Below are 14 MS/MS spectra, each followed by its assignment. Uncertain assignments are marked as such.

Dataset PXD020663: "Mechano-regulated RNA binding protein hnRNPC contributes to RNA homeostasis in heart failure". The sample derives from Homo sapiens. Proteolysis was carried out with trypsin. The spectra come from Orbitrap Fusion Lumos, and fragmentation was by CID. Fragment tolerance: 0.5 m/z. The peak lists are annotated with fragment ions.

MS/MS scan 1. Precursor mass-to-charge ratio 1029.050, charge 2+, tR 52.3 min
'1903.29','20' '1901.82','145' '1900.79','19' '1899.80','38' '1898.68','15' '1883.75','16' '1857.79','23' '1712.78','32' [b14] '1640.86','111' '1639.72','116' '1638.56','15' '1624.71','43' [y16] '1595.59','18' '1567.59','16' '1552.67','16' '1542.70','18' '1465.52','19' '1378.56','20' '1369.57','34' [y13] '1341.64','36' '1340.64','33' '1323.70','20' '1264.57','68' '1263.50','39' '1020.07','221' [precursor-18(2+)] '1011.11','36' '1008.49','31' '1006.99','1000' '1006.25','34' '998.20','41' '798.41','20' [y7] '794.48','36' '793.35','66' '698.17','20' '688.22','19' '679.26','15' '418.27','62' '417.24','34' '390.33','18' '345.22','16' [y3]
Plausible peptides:
#1 (tmtpro)-QGPTPTATSNPIQDGLR, 0.90

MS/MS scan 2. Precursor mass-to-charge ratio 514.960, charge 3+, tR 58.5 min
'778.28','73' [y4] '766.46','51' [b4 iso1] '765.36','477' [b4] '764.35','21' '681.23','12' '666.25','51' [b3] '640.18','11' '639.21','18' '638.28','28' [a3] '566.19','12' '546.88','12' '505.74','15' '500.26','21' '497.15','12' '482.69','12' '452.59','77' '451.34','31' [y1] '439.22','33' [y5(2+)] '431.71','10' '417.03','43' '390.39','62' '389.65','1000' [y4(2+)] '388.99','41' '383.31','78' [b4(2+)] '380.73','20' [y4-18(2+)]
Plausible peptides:
#1 (tmtpro)-DVFVPDDK(tmtpro), 0.99

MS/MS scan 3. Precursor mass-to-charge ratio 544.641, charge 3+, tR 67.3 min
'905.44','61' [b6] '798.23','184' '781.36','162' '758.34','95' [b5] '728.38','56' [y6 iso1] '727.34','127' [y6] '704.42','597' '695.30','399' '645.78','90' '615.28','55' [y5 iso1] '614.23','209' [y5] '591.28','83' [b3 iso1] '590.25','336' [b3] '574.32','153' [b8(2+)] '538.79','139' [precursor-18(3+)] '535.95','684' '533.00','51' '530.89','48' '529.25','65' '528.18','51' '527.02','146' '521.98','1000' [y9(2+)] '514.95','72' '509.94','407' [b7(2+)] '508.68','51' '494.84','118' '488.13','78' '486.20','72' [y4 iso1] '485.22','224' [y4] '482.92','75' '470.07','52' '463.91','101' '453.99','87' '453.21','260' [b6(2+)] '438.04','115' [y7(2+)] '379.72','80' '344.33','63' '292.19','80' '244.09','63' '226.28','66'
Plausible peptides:
#1 (tmtpro)-DAVPAFIEPNVR, 0.90

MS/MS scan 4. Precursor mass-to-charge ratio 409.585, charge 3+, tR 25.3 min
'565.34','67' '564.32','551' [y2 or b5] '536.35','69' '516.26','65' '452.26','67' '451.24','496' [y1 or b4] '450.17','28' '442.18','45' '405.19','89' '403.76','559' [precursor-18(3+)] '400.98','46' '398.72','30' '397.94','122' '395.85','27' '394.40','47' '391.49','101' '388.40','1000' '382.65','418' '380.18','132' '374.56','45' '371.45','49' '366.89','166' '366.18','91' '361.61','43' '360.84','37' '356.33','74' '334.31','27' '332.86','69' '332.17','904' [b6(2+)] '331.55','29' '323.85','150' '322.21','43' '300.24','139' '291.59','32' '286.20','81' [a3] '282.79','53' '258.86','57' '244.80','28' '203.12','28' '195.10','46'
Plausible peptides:
#1 (ac)-PSSHIVLK(tmtpro), 0.60

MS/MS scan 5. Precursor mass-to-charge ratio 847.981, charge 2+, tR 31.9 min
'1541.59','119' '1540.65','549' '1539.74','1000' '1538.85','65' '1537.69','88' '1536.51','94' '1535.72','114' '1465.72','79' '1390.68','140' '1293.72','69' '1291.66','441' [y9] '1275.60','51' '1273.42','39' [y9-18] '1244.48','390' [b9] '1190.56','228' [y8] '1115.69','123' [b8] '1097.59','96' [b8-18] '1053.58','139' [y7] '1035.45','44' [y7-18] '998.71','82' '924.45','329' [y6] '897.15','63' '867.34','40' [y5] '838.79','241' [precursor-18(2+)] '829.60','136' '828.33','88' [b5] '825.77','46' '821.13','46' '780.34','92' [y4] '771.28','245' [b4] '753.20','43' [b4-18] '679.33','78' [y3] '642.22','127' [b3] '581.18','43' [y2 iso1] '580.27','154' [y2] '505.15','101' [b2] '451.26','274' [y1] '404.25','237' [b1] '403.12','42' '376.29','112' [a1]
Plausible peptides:
#1 (tmtpro)-VTHEGSTVEK(tmtpro), 0.99

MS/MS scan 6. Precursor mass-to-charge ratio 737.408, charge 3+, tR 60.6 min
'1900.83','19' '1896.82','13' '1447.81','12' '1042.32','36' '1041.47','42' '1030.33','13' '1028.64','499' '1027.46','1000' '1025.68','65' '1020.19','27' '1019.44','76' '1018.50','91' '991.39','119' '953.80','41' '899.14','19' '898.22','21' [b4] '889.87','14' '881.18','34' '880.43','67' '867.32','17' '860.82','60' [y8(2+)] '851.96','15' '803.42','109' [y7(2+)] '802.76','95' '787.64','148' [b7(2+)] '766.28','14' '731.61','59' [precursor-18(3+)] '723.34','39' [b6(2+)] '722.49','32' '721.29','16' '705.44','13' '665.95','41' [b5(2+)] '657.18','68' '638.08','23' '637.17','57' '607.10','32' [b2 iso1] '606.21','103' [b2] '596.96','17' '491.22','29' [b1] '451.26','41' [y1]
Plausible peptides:
#1 (tmtpro)-WDYEK(tmtpro)NEWK(tmtpro), 0.99

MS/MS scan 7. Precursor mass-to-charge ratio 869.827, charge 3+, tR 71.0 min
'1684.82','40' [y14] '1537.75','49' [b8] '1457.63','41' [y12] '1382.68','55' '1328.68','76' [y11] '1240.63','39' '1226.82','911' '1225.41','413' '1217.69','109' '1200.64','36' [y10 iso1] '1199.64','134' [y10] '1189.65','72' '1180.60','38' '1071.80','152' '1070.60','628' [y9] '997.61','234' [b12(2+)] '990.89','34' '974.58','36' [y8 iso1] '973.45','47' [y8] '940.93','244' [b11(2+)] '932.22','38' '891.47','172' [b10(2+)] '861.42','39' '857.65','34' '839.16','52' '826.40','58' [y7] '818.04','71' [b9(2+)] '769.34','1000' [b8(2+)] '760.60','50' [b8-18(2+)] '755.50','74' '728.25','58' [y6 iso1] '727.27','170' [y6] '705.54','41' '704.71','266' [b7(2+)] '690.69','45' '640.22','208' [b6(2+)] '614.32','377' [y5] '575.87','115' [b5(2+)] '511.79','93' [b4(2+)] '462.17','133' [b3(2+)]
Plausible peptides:
#1 (tmtpro)-K(tmtpro)GEVQEEEPFVLPLTQR, 0.99

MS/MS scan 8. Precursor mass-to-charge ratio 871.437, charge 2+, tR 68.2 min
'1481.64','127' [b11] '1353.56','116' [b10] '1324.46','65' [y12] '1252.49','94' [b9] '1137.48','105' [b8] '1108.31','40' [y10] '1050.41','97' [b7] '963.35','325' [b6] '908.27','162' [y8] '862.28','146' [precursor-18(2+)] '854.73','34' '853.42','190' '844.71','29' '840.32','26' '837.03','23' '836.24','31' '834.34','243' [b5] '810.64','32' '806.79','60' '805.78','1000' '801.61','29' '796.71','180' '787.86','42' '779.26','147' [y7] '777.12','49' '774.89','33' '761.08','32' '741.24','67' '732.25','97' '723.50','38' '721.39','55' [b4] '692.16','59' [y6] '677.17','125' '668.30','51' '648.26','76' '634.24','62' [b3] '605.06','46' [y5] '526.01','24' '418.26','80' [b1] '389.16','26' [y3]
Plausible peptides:
#1 (tmtpro)-LSESIESSDTQEL, 0.99

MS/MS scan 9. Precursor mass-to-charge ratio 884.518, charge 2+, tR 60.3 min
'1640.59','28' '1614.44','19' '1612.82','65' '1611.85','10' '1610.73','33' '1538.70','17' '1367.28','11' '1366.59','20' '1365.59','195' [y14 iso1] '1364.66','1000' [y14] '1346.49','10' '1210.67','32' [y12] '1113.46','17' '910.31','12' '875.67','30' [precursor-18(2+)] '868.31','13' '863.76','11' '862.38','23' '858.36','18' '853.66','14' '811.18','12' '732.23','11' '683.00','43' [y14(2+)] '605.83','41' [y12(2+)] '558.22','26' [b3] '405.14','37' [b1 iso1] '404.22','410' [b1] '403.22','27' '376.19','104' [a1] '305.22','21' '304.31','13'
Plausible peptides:
#1 (tmtpro)-VPGPPGTPVVTLSSR, 0.90

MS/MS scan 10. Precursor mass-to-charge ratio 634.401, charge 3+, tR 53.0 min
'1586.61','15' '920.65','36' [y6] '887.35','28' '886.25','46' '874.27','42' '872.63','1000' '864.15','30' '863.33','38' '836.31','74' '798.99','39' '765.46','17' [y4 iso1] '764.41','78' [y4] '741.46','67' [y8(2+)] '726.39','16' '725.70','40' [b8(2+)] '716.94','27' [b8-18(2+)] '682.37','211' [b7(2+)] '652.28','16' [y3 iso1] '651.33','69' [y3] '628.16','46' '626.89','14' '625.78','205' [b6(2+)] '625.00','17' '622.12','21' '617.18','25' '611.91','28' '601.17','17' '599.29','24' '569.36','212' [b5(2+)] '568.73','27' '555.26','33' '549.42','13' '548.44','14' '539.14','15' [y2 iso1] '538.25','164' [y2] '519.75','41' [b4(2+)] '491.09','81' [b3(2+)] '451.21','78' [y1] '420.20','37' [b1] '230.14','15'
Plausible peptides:
#1 (tmtpro)-DK(tmtpro)EGVLLSK(tmtpro), 0.99

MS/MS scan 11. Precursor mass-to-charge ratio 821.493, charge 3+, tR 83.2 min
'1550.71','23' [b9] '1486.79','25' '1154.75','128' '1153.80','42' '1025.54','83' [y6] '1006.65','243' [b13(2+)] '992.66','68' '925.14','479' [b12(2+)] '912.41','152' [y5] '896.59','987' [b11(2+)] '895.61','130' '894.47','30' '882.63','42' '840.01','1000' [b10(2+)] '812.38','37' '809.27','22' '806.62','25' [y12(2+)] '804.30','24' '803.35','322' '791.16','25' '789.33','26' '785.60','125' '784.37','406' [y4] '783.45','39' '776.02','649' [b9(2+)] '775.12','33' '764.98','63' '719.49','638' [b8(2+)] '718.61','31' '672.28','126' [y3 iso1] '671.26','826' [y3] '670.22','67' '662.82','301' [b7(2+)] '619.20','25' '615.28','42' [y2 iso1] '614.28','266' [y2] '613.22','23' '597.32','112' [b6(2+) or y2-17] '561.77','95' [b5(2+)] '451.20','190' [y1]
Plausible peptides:
#1 (tmtpro)-K(tmtpro)NAAEAMLLQLGYK(tmtpro), 0.99

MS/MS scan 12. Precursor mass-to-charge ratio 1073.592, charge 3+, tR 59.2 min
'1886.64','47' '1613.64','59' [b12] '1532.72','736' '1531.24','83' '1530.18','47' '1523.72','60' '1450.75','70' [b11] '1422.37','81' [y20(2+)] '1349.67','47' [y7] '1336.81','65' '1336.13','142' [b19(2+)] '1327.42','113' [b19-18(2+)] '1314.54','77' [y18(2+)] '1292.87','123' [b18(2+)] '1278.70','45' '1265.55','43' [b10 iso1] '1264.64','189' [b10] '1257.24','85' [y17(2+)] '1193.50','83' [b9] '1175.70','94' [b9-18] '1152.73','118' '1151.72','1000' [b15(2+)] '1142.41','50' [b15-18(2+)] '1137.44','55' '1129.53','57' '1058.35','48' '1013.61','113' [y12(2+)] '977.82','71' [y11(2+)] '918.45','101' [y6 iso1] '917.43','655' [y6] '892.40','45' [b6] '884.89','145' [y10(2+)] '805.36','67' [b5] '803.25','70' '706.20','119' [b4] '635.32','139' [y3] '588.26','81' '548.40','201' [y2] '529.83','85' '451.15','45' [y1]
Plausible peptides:
#1 (tmtpro)-ASQDVSTTVAWYQQK(tmtpro)PGQSPK(tmtpro), 0.99

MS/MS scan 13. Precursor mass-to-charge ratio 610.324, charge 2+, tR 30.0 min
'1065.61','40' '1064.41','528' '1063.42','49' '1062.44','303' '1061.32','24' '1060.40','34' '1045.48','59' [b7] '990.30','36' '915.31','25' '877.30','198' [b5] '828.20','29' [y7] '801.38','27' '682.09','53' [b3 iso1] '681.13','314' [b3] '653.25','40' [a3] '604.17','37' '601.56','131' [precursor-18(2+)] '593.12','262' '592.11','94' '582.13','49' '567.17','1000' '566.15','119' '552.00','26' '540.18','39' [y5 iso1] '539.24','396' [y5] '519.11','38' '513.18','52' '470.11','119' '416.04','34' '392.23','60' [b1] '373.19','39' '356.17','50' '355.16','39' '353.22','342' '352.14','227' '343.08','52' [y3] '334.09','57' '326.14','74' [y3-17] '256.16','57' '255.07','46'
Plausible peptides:
#1 (tmtpro)-SC(cam)EPVPAR, 0.95

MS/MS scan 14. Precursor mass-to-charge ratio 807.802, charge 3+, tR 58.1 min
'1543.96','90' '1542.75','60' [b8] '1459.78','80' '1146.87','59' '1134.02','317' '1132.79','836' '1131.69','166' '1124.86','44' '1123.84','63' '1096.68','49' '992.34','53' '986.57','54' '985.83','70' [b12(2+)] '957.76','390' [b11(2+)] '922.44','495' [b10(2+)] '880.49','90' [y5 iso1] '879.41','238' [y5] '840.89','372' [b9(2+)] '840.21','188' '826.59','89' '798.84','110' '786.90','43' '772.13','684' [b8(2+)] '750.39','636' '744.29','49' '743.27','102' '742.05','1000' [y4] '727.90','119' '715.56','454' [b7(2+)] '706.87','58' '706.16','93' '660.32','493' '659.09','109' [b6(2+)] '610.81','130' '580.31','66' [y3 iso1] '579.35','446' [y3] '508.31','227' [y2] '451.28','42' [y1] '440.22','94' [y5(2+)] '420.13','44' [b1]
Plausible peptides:
#1 (tmtpro)-DK(tmtpro)TEFSIIHYAGK(tmtpro), 0.99